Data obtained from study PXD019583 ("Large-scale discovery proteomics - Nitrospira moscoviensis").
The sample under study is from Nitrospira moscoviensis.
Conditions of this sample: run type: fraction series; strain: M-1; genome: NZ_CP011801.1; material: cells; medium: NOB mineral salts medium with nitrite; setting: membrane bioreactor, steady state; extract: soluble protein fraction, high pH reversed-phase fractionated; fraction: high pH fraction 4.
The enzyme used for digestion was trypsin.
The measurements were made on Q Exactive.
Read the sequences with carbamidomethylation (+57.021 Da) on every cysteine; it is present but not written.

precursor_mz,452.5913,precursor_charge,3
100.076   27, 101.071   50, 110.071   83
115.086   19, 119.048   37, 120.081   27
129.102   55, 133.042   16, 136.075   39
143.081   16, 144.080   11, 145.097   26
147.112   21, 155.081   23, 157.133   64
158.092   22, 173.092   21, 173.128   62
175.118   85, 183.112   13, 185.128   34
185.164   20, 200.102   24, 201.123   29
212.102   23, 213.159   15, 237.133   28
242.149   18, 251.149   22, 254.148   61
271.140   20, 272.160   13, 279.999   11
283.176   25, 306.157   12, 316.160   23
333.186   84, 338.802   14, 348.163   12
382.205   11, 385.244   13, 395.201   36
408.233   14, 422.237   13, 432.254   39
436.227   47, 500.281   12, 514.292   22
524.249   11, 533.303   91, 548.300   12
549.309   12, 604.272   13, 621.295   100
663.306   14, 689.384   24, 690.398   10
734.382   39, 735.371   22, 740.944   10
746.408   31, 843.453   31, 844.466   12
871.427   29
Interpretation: ATVLQPGGVTVSAR (prob. 0.99)
Calculated monoisotopic mass: 1354.7569 Da | Mass error: -3.5 ppm | Bonds covered: 10 of 13 | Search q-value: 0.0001 | Source protein: Beta sliding clamp (dnaN, A0A0K2G663) | Position in protein: 59-72 | Protein's organism: Nitrospira moscoviensis | Measured neutral mass: 1354.752 Da | Order taken from the database: A1-T2, G8-V9, S12-A13
Peak annotations:
y5	533.303
y1	175.118
y3	333.186
b3-18	254.148
imm Q	101.071
y4	432.254
y9	843.453
y8	746.408
a2	145.097
y7	689.384
int PGG	212.102
b2-18	155.081
y3-17	316.160
y1-17	158.092
b2	173.092
y9(2+)	422.237
b3	272.160
b4	385.244